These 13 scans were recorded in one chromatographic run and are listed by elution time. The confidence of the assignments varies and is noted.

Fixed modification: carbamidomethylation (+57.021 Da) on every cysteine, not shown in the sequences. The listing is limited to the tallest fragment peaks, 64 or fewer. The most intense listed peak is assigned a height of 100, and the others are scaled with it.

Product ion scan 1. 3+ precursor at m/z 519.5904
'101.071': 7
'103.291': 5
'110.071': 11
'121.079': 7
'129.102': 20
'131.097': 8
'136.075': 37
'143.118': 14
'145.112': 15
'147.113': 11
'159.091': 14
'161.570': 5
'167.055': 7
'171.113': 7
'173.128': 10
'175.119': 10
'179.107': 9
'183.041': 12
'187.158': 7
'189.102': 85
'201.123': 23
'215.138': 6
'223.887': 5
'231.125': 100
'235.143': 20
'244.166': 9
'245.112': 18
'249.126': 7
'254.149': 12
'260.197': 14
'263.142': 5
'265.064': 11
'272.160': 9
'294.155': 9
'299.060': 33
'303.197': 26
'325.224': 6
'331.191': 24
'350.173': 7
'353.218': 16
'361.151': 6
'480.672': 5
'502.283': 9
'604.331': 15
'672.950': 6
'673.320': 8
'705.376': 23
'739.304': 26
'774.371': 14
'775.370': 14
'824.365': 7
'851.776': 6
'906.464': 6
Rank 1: GVHNDTDLTTQDLK
How sure: good, 90%
Precursor mass error: +1.0 ppm; Bonds covered: 6 of 13; From protein: pyruvate, phosphate dikinase (LOC112282274, A0A2K1KKP9); Species: Physcomitrium patens
Ion assignments: Imm-Q at 101.071; Imm-H at 110.071; a(2) at 129.102; y(1) at 147.113; y(2) at 260.197; b(3) at 294.155; b(7)-H2O 2+ at 361.151; y(5) at 604.331; y(6) at 705.376; b(7) at 739.304

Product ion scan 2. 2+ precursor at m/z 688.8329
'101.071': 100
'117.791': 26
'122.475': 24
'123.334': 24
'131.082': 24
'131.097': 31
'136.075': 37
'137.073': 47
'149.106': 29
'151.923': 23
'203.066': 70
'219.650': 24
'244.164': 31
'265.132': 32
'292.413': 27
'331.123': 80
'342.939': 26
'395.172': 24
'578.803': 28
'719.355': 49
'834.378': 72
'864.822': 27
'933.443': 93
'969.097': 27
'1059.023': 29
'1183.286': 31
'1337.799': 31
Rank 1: SDQLVDGEGELSK
How sure: good, 90%
Precursor mass error: +3.3 ppm; Bonds covered: 5 of 12; From protein: Coatomer subunit beta' (LOC112275632, A0A2K1KZQ0); Species: Physcomitrium patens
Ion assignments: Imm-Q at 101.071; b(2) at 203.066; b(3) at 331.123; y(7) at 719.355; y(8) at 834.378; y(9) at 933.443

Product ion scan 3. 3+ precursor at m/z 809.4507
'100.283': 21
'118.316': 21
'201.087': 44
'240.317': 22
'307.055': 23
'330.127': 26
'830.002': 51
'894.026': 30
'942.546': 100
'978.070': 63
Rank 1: AEEAAAPGAPVAPVKEEAKPVIGPK
How sure: good, 90%
Precursor mass error: +3.5 ppm; Bonds covered: 6 of 24; From protein: Uncharacterized protein (LOC112273668, A0A2K1ITG5); Species: Physcomitrium patens
Ion assignments: b(2) at 201.087; b(3) at 330.127; y(16) 2+ at 830.002; y(18) 2+ at 894.026; y(19) 2+ at 942.546; y(20) 2+ at 978.070

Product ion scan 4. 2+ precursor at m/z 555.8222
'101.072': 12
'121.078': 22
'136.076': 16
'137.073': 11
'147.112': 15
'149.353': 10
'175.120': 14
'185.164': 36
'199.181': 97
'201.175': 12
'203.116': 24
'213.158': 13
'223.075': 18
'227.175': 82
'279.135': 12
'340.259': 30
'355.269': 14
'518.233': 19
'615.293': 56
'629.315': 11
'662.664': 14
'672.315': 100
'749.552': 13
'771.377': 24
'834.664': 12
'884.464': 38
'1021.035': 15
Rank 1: LILVGPPGCGK
How sure: fair, 70%
Runners-up: IILVGPPGCGK (speculative, 25%)
The I/L forms fit the peaks equally well.
Ion assignments (first sequence): y(1) at 147.112; internal-LV-CO at 185.164; a(2) at 199.181; internal-LV at 213.158; b(2) at 227.175; b(3) at 340.259; y(5) at 518.233; y(6) at 615.293; y(7) at 672.315; y(8) at 771.377; y(9) at 884.464

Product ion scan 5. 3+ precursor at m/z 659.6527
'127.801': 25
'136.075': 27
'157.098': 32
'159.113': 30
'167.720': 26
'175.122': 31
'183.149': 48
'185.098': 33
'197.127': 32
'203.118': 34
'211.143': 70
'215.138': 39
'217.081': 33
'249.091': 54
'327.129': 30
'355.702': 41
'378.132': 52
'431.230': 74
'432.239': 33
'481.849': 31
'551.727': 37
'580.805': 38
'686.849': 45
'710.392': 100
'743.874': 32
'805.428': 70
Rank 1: TM(+15.99)EINPDNQIMEELRK
How sure: good, 90%
Precursor mass error: +1.0 ppm; Bonds covered: 6 of 15
Ion assignments: b(2) at 249.091; internal-NPD at 327.129; b(3) at 378.132; y(9) 2+ at 580.805; y(11) 2+ at 686.849; y(12) 2+ at 743.874; y(6) at 805.428

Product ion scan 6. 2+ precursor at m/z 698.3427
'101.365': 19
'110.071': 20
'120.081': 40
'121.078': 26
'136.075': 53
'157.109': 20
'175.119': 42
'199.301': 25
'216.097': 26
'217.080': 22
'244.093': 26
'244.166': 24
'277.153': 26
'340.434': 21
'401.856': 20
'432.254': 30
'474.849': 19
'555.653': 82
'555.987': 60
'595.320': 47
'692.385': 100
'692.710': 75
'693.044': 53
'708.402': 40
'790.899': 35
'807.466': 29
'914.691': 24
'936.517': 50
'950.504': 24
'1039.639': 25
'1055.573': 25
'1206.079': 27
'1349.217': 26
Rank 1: DTNEEVLYLSGR
How sure: firm, 99%
Precursor mass error: +2.2 ppm; Bonds covered: 7 of 11; From protein: Beta-adaptin-like protein (LOC112290083, A9S2H0); Species: Physcomitrium patens
Ion assignments: Imm-Y at 136.075; y(1)-H2O at 157.109; y(1) at 175.119; b(2) at 217.080; y(4) at 432.254; y(5) at 595.320; y(6) at 708.402; y(7) at 807.466; y(8) at 936.517

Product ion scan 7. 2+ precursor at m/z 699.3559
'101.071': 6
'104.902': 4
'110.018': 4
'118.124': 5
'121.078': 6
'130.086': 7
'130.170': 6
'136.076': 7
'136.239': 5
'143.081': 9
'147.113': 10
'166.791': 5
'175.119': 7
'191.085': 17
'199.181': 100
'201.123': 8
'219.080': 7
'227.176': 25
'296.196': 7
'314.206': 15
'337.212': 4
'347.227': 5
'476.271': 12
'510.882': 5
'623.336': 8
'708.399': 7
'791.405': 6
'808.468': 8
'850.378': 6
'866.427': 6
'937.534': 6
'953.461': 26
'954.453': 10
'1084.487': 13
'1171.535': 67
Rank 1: LISMSDQFETVK
How sure: firm, 99%
Precursor mass error: +4.6 ppm; Bonds covered: 8 of 11; From protein: AMP-dependent synthetase/ligase domain-containing protein (LOC112282782, A0A2K1KIU7); Species: Physcomitrium patens
Ion assignments: Imm-Q at 101.071; y(1)-NH3 at 130.086; y(1) at 147.113; internal-SM-CO at 191.085; a(2) at 199.181; internal-IS at 201.123; internal-SM at 219.080; b(2) at 227.176; b(3)-H2O at 296.196; b(3) at 314.206; y(3) at 347.227; y(4) at 476.271; y(5) at 623.336; y(7) at 866.427; y(8) at 953.461; y(9) at 1084.487; y(10) at 1171.535

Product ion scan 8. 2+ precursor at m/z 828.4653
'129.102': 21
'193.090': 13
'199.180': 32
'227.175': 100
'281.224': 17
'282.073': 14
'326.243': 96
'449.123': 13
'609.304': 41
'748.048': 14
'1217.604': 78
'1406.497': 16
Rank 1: IIVLPTNESSENLVK
How sure: tentative, 60%
Ion assignments: y(1)-H2O at 129.102; a(2) at 199.180; b(2) at 227.175; b(3) at 326.243; y(11) 2+ at 609.304; y(11) at 1217.604

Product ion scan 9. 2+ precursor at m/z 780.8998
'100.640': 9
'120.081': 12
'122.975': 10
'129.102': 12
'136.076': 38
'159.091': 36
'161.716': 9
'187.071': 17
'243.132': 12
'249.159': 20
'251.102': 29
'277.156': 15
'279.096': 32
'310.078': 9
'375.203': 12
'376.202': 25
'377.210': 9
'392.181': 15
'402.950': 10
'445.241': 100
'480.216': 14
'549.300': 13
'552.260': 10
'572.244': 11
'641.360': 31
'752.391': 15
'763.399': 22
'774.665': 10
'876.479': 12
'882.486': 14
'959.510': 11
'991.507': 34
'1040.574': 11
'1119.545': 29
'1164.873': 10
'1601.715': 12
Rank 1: DYLESALQPVPGSGK
How sure: good, 90%
Precursor mass error: +1.2 ppm; Bonds covered: 5 of 14; From protein: GB1/RHD3-type G domain-containing protein (LOC112280097, A0A2K1KU91); Species: Physcomitrium patens
Ion assignments: y(1)-H2O at 129.102; Imm-Y at 136.076; internal-LE at 243.132; internal-YL-CO at 249.159; a(2) at 251.102; internal-YL at 277.156; b(2) at 279.096; b(3) at 392.181; y(5) at 445.241; y(7) at 641.360; y(8)-NH3 at 752.391; y(11) at 1040.574
Probably mixed in: GEAWQDLDVSSSIR/2 at m/z 781.88, with b(2) at 187.071; y(5) at 549.300; b(5) at 572.244; y(8) at 876.479; y(9) at 991.507

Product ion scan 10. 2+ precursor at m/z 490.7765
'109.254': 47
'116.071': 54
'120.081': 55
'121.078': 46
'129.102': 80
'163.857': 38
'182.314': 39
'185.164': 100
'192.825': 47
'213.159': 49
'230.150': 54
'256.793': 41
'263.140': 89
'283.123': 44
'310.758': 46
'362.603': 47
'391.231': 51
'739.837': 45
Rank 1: VLEFTKFP
How sure: firm, 98%
Precursor mass error: +0.6 ppm; Bonds covered: 4 of 7; From protein: Uncharacterized protein (LOC112282215, A0A2K1KI95); Species: Physcomitrium patens
Ion assignments: y(1) at 116.071; Imm-F at 120.081; a(2) at 185.164; b(2) at 213.159; internal-TK at 230.150; y(2) at 263.140; y(3) at 391.231

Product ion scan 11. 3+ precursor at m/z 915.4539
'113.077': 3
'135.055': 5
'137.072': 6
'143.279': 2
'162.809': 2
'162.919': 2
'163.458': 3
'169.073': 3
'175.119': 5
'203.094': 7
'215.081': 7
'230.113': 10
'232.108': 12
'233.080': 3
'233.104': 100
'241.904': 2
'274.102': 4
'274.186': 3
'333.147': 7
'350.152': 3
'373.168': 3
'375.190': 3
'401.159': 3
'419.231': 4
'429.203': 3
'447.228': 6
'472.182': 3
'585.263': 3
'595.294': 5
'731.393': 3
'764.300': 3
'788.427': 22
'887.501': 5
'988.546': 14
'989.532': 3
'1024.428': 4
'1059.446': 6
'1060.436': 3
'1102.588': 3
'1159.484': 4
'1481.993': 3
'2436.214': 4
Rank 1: GSEVTEGGENVPMENLLTVGQEVTVR
How sure: good, 90%
Precursor mass error: +2.3 ppm; Bonds covered: 9 of 25
Ion assignments: y(1) at 175.119; b(3) at 274.102; y(2) at 274.186; b(4) at 373.168; internal-PMEN at 472.182; y(6) at 731.393; y(7) at 788.427; y(8) at 887.501; y(9) at 988.546; b(11) at 1059.446

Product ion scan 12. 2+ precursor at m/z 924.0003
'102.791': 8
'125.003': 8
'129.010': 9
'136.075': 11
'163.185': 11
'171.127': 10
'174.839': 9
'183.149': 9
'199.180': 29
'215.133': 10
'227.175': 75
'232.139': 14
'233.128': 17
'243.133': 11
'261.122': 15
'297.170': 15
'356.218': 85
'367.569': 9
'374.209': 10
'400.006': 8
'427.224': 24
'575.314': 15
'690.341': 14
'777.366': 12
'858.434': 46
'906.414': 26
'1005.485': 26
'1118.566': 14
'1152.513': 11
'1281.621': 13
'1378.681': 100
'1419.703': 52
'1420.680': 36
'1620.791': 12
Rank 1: ILELPYLVESDTLEGR
How sure: good, 90%
Precursor mass error: +7.4 ppm; Bonds covered: 11 of 15; From protein: Phosphoglycerate kinase (LOC112287899, A9TR23); Species: Physcomitrium patens
Ion assignments: Imm-Y at 136.075; a(2) at 199.180; b(2) at 227.175; y(2) at 232.139; internal-PY-CO at 233.128; internal-LE at 243.133; internal-PY at 261.122; b(3) at 356.218; internal-LPY at 374.209; y(5) at 575.314; y(6) at 690.341; y(7) at 777.366; y(15)-H2O 2+ at 858.434; y(8) at 906.414; y(9) at 1005.485; y(10) at 1118.566; y(11) at 1281.621; y(12) at 1378.681; y(14) at 1620.791

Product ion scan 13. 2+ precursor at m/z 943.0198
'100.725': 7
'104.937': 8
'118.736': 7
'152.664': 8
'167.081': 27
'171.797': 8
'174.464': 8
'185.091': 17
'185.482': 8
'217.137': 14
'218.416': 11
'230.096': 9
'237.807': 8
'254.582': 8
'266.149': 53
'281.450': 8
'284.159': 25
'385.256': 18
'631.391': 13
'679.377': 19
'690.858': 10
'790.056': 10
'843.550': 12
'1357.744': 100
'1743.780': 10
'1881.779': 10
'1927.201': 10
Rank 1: MLPSVPTSNDLVFVPLR
How sure: good, 90%
Precursor mass error: +3.8 ppm; Bonds covered: 4 of 16; From protein: Uncharacterized protein (LOC112287700, A0A7I4EYT0); Species: Physcomitrium patens
Ion assignments: a(2) at 217.137; internal-PSV-H2O at 266.149; internal-PSV at 284.159; y(3) at 385.256; y(5) at 631.391; y(12) 2+ at 679.377; y(7) at 843.550; y(12) at 1357.744

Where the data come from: The sample derives from Physcomitrium patens. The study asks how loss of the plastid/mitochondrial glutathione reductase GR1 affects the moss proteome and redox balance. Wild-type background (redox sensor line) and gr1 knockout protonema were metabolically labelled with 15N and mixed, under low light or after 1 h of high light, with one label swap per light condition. The sample: material: protonema; treatment: high light; time: 1 h; mixed genotypes: wild type background (plastid roGFP2 sensor line) and gr1 knockout. Enzyme used for proteolysis: trypsin. Fragmentation was carried out by HCD, with Q Exactive as the instrument.